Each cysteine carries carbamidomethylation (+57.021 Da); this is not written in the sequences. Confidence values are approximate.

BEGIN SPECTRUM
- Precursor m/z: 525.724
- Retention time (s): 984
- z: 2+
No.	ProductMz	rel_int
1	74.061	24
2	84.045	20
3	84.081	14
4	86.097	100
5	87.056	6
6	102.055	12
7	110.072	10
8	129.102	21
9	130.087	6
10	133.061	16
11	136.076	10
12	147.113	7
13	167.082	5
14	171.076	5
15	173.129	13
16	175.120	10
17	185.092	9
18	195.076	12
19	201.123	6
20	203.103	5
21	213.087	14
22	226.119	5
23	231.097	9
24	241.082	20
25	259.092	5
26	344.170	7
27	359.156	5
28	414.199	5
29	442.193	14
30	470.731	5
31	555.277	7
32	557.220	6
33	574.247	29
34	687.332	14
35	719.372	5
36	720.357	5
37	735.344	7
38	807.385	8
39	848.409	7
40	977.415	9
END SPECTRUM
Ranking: {"TNEPDM(ox)EAK": "85%", "TENPDM(ox)EAK": "5%"}
Two adjacent residues could be the other way round.
Modified residues: oxidation on M6
Calculated monoisotopic mass: 1049.4335 Da
Intensity explained: 29%
Backbone bonds with an ion: 3 of 8
Organism: Giardia intestinalis
Observed mass: 1049.433 Da
Ion assignments under the best match:
- 74.061: a1
- 84.045: imm. E-H2O
- 84.081: imm. K-NH3
- 87.056: imm. N
- 102.055: imm. E
- 129.102: y1-H2O
- 130.087: y1-NH3
- 147.113: y1
- 201.123: y2-NH3
- 414.199: a4
- 442.193: b4
- 557.220: b5

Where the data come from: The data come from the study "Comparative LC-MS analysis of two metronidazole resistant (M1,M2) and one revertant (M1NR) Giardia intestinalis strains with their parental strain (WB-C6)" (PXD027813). In terms of species, the sample is from Giardia lamblia ATCC 50803. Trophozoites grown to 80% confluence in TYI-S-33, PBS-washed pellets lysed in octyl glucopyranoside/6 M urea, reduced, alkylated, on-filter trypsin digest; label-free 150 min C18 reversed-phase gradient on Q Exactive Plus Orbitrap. Sample details: material: trophozoite cells; medium: TYI-S-33; strain: WB-C6; genotype: parental, metronidazole sensitive. Enzyme: trypsin. Instrument: Q Exactive Plus, HCD.